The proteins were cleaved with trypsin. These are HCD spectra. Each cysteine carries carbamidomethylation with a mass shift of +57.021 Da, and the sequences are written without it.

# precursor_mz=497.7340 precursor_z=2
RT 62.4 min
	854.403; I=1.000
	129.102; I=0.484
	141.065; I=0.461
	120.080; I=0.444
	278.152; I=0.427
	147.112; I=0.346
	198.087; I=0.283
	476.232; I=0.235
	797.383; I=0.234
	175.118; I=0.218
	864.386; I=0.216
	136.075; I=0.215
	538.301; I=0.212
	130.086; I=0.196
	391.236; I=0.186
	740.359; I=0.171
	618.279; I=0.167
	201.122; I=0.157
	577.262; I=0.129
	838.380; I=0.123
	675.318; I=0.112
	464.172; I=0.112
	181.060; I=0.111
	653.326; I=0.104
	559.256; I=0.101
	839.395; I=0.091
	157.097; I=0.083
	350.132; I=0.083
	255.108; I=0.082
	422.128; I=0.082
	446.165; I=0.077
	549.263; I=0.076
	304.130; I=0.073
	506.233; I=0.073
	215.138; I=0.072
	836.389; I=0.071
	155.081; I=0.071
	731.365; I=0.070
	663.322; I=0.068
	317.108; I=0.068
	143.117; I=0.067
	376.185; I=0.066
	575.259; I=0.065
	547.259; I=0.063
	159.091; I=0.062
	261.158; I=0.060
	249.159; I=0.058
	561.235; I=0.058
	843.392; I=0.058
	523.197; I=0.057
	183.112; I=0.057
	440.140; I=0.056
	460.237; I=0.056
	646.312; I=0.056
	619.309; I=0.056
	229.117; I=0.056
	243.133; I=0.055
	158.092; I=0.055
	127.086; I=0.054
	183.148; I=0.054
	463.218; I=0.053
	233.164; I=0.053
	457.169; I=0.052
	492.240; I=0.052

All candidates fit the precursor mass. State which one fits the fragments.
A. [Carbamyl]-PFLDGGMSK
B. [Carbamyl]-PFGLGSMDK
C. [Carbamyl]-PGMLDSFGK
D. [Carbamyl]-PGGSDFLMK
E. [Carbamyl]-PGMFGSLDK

Answer: D

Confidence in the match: confident, 99%
Explained peaks:
120.080: F immonium
129.102: y1-18
130.086: y1-17
141.065: b1
147.112: y1
198.087: b2
233.164: internal-FL-28
255.108: b3
261.158: internal-FL
278.152: y2
317.108: internal-GGSD
350.132: internal-SDF
376.185: internal-DFL
391.236: y3
457.169: b5
463.218: internal-SDFL
538.301: y4
653.326: y5
740.359: y6
797.383: y7
836.389: y8-18
854.403: y8